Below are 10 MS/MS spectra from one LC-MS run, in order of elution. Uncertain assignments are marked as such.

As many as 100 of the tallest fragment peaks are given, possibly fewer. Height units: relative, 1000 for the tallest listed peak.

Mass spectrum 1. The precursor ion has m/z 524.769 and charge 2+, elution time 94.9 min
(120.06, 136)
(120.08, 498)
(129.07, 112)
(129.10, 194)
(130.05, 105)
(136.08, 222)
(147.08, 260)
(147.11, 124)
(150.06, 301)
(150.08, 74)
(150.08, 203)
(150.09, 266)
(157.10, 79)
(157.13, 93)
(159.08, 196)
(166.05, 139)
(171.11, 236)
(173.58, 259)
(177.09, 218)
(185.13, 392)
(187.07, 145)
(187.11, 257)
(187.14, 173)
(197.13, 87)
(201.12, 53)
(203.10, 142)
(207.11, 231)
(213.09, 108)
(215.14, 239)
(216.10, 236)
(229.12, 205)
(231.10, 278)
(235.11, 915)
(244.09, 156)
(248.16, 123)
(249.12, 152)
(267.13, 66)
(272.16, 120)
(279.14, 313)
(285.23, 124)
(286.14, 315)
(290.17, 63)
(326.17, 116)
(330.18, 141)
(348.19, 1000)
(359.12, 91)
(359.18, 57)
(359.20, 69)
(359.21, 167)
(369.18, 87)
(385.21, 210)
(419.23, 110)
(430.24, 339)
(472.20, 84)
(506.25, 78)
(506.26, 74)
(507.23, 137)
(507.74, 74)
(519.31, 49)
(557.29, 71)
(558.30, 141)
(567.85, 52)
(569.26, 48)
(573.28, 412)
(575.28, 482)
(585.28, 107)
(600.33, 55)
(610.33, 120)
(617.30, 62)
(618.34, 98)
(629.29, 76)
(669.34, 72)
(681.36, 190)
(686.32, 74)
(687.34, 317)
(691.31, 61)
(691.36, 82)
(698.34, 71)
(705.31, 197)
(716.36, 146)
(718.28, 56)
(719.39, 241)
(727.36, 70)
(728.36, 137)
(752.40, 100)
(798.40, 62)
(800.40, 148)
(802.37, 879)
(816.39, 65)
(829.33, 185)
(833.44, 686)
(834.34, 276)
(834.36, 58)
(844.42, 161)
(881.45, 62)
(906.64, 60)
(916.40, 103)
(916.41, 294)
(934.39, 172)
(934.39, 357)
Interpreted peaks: y1-H2O at 129.10 | y1 at 147.11 | b2 at 216.10 | y2 at 248.16 | y5 at 618.34 | y6 at 719.39 | y7 at 833.44
Candidate sequences:
1. TNNTEQITK (prob. 0.75)

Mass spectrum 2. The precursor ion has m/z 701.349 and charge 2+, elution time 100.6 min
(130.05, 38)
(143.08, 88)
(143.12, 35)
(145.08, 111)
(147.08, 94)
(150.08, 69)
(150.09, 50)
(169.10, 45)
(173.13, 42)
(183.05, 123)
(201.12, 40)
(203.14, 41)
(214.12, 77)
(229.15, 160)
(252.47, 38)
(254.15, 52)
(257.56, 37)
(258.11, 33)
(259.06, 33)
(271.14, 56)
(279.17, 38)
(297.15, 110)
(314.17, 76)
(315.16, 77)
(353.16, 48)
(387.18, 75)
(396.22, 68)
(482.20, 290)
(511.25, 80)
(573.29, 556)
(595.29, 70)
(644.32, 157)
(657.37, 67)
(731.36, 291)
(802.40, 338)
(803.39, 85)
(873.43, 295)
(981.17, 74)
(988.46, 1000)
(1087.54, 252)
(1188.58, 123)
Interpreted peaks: b2 at 143.08 | int AP at 169.10 | int TV-CO at 173.13 | int TV at 201.12 | b3 at 214.12 | int DAA at 258.11 | b4-H2O at 297.15 | b4 at 315.16 | y3-H2O at 387.18 | b5-H2O at 396.22 | b6-H2O at 511.25 | y5 at 573.29 | y6 at 644.32 | y7 at 731.36 | y8 at 802.40 | y9 at 873.43 | y10 at 988.46 | y11 at 1087.54 | y12 at 1188.58
Candidate sequences:
1. AAATVDAASAPAEEK (prob. 0.99)
Mods: none; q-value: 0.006; Protein's organism: Schaalia odontolytica; Residues whose order the peaks leave open: P11-K15

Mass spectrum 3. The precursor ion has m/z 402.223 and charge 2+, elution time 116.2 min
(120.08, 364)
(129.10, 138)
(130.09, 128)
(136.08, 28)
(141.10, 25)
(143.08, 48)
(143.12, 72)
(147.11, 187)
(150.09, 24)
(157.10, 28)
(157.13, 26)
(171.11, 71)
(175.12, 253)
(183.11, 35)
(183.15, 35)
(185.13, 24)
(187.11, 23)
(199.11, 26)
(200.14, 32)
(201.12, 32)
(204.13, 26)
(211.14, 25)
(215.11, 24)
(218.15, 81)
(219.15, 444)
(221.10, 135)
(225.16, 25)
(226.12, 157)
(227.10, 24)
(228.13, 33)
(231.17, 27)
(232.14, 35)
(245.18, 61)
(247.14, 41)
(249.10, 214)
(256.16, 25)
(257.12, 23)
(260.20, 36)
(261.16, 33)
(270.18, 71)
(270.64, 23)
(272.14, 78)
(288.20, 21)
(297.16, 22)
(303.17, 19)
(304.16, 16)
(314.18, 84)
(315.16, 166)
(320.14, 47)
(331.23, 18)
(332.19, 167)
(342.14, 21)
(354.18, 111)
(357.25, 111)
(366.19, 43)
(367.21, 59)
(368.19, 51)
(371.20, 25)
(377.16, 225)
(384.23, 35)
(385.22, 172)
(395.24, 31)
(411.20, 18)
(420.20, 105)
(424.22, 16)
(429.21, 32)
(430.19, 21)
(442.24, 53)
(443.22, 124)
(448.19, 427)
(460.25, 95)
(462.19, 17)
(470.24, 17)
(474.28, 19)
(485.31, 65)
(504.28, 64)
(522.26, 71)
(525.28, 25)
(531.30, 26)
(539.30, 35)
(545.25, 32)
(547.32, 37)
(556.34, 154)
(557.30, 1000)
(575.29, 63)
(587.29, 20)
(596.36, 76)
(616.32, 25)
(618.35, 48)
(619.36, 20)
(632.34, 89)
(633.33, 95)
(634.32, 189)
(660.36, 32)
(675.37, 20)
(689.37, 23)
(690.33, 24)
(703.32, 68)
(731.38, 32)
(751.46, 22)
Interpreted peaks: immonium F at 120.08 | y1-H2O at 129.10 | y1-NH3 at 130.09 | y1 at 147.11 | y2-NH3 at 187.11 | y2 at 204.13 | a2 at 219.15 | b2 at 247.14 | y5-NH3++ at 270.64 | y3-H2O at 314.18 | y3-NH3 at 315.16 | y3 at 332.19 | int PQQ at 354.18 | int PQQG at 411.20 | y4-H2O at 442.24 | y4-NH3 at 443.22 | y4 at 460.25 | y5 at 557.30
Candidate sequences:
1. FVPQQGK (prob. 0.85)
Mods: none; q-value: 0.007; Residues whose order the peaks leave open: F1-V2

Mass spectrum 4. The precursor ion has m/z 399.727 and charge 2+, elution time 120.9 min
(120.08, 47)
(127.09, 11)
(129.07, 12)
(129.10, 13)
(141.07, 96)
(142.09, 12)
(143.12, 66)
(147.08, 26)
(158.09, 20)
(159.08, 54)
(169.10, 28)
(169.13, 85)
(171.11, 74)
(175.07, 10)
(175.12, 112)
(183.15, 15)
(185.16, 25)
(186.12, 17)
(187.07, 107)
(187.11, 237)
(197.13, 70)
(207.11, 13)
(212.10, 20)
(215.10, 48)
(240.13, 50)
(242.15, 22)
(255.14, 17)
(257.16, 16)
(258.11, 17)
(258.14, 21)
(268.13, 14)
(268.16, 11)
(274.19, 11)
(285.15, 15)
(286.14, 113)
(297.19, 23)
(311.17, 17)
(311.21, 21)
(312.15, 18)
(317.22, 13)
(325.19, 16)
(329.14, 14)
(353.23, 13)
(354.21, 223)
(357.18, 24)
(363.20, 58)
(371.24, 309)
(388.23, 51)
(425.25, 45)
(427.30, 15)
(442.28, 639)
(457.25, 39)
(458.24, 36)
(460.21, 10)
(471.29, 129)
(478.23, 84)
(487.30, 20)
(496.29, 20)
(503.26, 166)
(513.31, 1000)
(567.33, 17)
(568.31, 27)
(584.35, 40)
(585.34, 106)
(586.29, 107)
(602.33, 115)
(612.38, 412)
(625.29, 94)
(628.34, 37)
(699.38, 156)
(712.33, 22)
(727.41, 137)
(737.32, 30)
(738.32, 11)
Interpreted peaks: int VA-CO at 143.12 | y1-NH3 at 158.09 | a2 at 159.08 | int AP at 169.10 | int PV-CO at 169.13 | int VA at 171.11 | y1 at 175.12 | b2 at 187.07 | int DV-CO at 187.11 | int PV at 197.13 | int DV at 215.10 | int AAP at 240.13 | int VAA at 242.15 | y5++ at 257.16 | a3 at 258.14 | b3-H2O at 268.13 | int APV at 268.16 | y2 at 274.19 | b3 at 286.14 | y3-H2O at 353.23 | y3-NH3 at 354.21 | b4 at 357.18 | y3 at 371.24 | y4-NH3 at 425.25 | y4 at 442.28 | y5-NH3 at 496.29 | y5 at 513.31 | y6 at 612.38 | y7 at 727.41
Candidate sequences:
1. ADVAAPVR (prob. 0.98)
Mods: none; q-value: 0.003; Protein's organism: Schaalia odontolytica; Residues whose order the peaks leave open: none

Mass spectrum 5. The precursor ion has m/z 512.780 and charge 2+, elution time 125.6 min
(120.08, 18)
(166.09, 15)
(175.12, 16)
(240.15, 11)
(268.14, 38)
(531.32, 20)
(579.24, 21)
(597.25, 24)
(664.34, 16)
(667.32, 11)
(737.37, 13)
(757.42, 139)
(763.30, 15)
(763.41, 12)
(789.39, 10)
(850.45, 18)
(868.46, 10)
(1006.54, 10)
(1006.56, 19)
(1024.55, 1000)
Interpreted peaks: y1 at 175.12 | a2 at 240.15 | b2 at 268.14 | y5 at 531.32 | b6 at 664.34 | y7 at 757.42 | b7 at 763.41 | b8 at 850.45 | prec at 1024.55
Candidate sequences:
1. (-17.03)-QRPEAVVSR (prob. 0.99)
Mods: cyclisation to pyroglutamate on the N-terminus; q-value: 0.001; Protein's organism: Schaalia odontolytica; Residues whose order the peaks leave open: Q1-R2, P3-E4, A5-V6

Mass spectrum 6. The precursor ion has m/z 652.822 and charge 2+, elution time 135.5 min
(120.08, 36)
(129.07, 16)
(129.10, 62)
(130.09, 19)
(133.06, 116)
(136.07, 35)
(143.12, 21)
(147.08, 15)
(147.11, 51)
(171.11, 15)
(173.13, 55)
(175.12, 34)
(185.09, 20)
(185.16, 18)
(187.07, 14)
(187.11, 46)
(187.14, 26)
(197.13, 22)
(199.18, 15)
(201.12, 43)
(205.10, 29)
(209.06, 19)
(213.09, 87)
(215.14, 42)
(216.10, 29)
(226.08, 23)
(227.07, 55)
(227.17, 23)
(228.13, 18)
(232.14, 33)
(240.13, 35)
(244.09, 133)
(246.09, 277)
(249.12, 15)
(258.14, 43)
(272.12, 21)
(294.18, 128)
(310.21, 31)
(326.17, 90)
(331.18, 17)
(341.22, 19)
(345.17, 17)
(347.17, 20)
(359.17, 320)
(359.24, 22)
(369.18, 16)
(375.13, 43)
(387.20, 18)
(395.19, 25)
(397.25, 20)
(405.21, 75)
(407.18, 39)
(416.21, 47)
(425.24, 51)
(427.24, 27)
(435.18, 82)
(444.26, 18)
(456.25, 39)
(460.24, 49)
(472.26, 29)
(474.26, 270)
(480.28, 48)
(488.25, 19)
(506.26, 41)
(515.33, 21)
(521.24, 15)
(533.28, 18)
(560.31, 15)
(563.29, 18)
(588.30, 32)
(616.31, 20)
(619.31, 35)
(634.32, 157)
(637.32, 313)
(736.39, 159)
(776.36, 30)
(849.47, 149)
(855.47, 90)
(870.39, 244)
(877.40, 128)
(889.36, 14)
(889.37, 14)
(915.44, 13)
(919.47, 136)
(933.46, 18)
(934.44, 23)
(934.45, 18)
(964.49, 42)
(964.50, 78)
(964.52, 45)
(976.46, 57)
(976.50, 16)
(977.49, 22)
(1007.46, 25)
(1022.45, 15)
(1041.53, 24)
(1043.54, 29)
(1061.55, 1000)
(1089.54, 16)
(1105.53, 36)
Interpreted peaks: y1-H2O at 129.10 | y1-NH3 at 130.09 | immonium Y at 136.07 | y1 at 147.11 | a2 at 216.10 | b2-H2O at 226.08 | b2-NH3 at 227.07 | b2 at 244.09 | y2-H2O at 258.14 | int PDL at 326.17 | y7++ at 425.24 | y4-H2O at 456.25 | y4 at 474.26 | int PDLVY at 588.30 | y5-H2O at 619.31 | y5 at 637.32 | y6 at 736.39 | y7 at 849.47 | y8 at 964.49 | y9-H2O at 1043.54 | y9 at 1061.55
Candidate sequences:
1. DQPDLVYPTEK (prob. 0.99)
Mods: none; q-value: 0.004; Protein's organism: Schaalia odontolytica; Residues whose order the peaks leave open: D1-Q2, P8-E10

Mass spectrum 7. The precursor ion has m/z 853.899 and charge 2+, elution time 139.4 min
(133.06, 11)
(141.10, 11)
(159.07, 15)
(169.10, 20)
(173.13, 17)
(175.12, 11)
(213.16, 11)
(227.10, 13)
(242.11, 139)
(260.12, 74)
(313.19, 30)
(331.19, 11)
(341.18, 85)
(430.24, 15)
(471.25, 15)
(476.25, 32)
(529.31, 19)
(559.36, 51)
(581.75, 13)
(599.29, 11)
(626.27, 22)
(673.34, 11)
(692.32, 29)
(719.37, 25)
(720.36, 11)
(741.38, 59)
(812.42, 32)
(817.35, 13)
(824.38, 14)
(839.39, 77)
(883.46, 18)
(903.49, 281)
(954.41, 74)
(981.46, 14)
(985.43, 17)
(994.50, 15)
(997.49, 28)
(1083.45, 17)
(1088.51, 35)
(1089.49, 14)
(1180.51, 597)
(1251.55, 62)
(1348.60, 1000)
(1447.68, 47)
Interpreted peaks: nothing assigned
Candidate sequences: unknown

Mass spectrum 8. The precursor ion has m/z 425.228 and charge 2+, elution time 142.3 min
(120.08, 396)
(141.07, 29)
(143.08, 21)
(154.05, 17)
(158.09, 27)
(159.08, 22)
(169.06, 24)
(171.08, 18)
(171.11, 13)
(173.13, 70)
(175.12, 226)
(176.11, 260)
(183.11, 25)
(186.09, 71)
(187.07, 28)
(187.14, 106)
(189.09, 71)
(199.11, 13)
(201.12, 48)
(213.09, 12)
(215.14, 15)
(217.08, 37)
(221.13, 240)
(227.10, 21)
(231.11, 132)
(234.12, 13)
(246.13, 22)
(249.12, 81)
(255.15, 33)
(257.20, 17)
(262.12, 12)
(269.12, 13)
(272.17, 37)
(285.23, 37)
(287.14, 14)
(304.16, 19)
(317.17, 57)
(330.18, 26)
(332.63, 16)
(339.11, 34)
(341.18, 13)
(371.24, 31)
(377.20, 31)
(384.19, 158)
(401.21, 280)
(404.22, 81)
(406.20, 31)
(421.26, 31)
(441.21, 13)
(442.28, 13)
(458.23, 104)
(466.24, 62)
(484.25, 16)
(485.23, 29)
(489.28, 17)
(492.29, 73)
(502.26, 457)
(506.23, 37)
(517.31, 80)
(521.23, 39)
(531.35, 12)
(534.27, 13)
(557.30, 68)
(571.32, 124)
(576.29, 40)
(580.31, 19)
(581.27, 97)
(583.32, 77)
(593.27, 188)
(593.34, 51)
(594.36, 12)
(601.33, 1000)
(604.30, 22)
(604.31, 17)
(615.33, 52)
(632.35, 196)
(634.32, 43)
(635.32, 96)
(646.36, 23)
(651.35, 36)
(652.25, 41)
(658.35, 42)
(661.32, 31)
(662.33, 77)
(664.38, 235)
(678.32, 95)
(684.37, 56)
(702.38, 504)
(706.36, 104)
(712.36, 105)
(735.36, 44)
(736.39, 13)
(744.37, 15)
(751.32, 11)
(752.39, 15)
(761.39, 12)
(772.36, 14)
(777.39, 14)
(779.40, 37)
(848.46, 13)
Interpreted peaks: y1-NH3 at 158.09 | y1 at 175.12 | a2 at 187.14 | b2 at 215.14 | y4-CH4SO at 442.28 | y5-CH4SO at 571.32 | y5 at 635.32
Candidate sequences:
1. TIEM(+15.99)AIR (prob. 0.30)
2. LTLDSSGR picked at isotope +1 (prob. 0.15)
More than one peptide fits the precursor and some of the fragments.

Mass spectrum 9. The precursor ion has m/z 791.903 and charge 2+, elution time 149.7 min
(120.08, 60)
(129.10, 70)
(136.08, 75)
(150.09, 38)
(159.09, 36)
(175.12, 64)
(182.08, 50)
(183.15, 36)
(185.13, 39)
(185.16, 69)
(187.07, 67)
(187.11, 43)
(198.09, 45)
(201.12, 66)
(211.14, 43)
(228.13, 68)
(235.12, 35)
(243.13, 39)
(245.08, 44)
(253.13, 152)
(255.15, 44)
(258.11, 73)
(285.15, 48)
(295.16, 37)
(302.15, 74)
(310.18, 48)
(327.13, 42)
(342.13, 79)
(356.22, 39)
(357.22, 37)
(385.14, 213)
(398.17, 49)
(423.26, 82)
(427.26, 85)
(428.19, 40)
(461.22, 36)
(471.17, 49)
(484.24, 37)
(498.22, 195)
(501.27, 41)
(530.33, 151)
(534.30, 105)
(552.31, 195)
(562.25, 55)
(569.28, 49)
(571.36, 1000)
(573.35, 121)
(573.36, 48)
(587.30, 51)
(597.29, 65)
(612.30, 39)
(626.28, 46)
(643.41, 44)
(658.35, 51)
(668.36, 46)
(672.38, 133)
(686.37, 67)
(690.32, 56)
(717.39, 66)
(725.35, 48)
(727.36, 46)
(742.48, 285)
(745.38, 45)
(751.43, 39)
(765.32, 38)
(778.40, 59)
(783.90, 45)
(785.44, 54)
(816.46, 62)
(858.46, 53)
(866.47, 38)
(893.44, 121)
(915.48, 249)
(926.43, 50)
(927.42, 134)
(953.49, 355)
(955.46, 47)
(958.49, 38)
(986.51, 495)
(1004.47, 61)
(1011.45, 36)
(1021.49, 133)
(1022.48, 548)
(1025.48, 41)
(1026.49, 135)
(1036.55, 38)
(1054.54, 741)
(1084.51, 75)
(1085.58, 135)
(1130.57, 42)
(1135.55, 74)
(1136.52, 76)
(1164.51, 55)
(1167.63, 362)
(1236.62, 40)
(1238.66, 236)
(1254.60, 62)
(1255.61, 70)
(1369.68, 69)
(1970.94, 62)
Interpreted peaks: y1-H2O at 129.10 | immonium Y at 136.08 | b3-H2O at 198.09 | int GEA at 258.11 | y2 at 310.18 | b4-H2O at 327.13 | b5-H2O at 398.17 | y3 at 423.26 | b7-H2O at 612.30 | y6 at 751.43 | y7 at 866.47 | y8 at 953.49 | y9 at 1054.54 | y10 at 1167.63 | y11 at 1238.66 | b13-H2O at 1255.61
Candidate sequences:
1. GTGEALTSDQTVLYK (prob. 0.99)
Mods: none; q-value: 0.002; Protein's organism: Schaalia odontolytica; Residues whose order the peaks leave open: G1-E4, Q10-V12, Y14-K15

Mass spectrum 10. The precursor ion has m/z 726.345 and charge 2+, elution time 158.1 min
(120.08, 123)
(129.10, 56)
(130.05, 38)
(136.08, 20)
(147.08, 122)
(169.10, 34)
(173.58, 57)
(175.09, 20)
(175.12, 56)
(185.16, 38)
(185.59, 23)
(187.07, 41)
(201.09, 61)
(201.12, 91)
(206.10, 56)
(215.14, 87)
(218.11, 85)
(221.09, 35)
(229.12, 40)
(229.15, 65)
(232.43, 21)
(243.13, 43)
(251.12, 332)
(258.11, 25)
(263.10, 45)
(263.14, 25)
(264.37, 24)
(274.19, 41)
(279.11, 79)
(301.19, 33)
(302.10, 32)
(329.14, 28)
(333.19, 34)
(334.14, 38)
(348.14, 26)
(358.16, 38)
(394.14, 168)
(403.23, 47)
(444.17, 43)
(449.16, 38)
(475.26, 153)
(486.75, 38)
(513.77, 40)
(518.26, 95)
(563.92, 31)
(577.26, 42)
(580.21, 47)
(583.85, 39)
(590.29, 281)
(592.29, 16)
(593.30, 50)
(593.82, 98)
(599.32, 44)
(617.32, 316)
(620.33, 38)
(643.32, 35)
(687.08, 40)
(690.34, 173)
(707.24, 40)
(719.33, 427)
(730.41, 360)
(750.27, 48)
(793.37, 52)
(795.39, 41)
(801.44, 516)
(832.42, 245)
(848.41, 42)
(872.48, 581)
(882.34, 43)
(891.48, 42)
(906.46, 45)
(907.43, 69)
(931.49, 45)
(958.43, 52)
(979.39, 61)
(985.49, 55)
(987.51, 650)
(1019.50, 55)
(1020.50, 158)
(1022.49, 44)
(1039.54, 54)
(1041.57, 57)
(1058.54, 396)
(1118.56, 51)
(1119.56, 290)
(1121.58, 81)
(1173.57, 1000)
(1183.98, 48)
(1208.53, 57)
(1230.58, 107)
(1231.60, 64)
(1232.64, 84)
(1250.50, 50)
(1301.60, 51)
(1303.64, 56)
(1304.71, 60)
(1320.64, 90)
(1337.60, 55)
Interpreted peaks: immonium F at 120.08 | y1 at 175.12 | int DA at 187.07 | int EV-CO at 201.12 | int EV at 229.12 | a2 at 251.12 | int ADA at 258.11 | int FD at 263.10 | y2 at 274.19 | b2 at 279.11 | int DAD at 302.10 | int ADAA at 329.14 | int FDA at 334.14 | b3 at 394.14 | y3 at 403.23 | int FDAD at 449.16 | y4 at 518.26 | b5 at 580.21 | y5-H2O at 599.32 | y5 at 617.32 | y6 at 730.41 | y7 at 801.44 | y8 at 872.48 | y9 at 987.51 | y10 at 1058.54 | y11 at 1173.57 | y12 at 1320.64
Candidate sequences:
1. MFDADAAIVDEVR (prob. 0.99)
Mods: none; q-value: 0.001; Residues whose order the peaks leave open: none

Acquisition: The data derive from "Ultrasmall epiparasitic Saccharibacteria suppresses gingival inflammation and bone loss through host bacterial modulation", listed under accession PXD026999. The sample was sourced from Schaalia odontolytica. The study asks how association with the ultrasmall epibiont Saccharibacteria (TM7) changes its host bacterium Schaalia odontolytica XH001 and its ability to induce periodontal inflammation. Cell wall proteomes of XH001 cultures with and without the TM7 epibiont (5 biological replicates each) were compared by nanoLC-MS/MS. The sample: material: cell wall; medium: brain heart infusion (BHI) broth; time: 24 h growth; extract: mutanolysin-released cell wall proteins. Cleaved with trypsin. Analysis was carried out on Orbitrap Fusion.